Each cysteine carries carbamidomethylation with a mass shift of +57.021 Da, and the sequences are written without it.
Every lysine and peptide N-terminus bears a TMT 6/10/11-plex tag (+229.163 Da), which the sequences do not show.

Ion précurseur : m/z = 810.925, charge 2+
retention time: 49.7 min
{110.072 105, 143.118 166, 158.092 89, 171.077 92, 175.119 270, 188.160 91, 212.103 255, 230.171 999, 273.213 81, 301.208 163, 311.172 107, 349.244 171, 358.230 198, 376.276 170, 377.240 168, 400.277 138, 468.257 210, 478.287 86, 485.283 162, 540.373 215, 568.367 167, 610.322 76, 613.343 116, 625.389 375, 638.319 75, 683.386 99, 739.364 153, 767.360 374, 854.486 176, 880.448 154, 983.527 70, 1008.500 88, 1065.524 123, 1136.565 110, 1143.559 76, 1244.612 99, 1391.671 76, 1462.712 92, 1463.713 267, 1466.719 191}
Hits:
  FTCEIQGAPNVR - 0.99
PTMs: only the fixed ones
Chemical formula: C67[13C]4H114N19[15N]O21S
Matched intensity: 57%
From protein: Titin (Ttn, A2ASS6)
Residues the ladder does not order: P9-V11
Annotation: 230.171 intact tag | 767.360 b4 | 175.119 y1 | 468.257 y4-NH3 | 854.486 y8 | 349.244 a1 | 377.240 b1 | 485.283 y4 | 880.448 b5 | 739.364 a4 | 1065.524 b7 | 613.343 y6 | 1136.565 b8 | 311.172 int(PNV) | 1244.612 y11 | 158.092 y1-NH3 | 1008.500 b6 | 478.287 b2 | 1143.559 y10 | 610.322 a3 | 638.319 b3 | 983.527 y9

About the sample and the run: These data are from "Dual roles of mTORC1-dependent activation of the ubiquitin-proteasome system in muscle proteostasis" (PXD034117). The specimen is from Mus musculus. Cleaved with trypsin. Spectrometer: Q Exactive HF.